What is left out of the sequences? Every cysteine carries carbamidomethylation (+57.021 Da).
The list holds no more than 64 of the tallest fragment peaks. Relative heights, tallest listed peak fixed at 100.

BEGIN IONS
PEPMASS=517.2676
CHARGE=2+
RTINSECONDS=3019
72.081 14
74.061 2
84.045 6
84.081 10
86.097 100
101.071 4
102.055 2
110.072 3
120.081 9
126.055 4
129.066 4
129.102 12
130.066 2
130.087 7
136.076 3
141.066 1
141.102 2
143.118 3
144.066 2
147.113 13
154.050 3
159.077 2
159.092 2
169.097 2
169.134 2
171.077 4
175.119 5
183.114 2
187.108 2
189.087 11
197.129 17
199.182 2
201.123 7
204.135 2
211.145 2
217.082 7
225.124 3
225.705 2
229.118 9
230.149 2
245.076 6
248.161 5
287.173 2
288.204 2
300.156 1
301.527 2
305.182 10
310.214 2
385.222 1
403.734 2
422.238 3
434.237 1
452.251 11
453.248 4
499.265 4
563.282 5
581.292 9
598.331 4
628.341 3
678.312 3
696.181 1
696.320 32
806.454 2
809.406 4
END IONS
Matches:
  [-17.0265]-QIIDEFGTK, probability 0.90
Calculated monoisotopic mass: 1032.5128 Da
Backbone bonds with an ion: 7 of 8
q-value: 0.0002
From protein: Small ribosomal subunit protein uS15 (rpsO, A0ABY6ICN3)
Residues: 10-18
Species: Streptomyces peucetius
Measured neutral mass: 1032.521 Da
Residues the ladder does not order: Q1-I2
Assignments: imm(T) at 74.061; a1 at 84.045; imm(K-NH3) at 84.081; imm(L/I) at 86.097; imm(Q) at 101.071; imm(E) at 102.055; imm(F) at 120.081; y1-H2O at 129.102; y1-NH3 at 130.087; int GT-H2O at 141.066; y1 at 147.113; int GT at 159.077; a2 at 197.129; int ID-CO at 201.123; int DE-CO at 217.082; b2 at 225.124; int ID at 229.118; y2-H2O at 230.149; int DE at 245.076; y2 at 248.161; y3-H2O at 287.173; y3 at 305.182; a3 at 310.214; y4-H2O at 434.237; y4 at 452.251; y5-H2O at 563.282; y5 at 581.292; y6-H2O at 678.312; y6 at 696.320; y7 at 809.406

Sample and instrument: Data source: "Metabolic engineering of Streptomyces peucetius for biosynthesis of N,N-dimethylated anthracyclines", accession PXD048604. Organism: Streptomyces peucetius subsp. caesius. Protein cleavage by trypsin. Acquired on Q Exactive HF with HCD.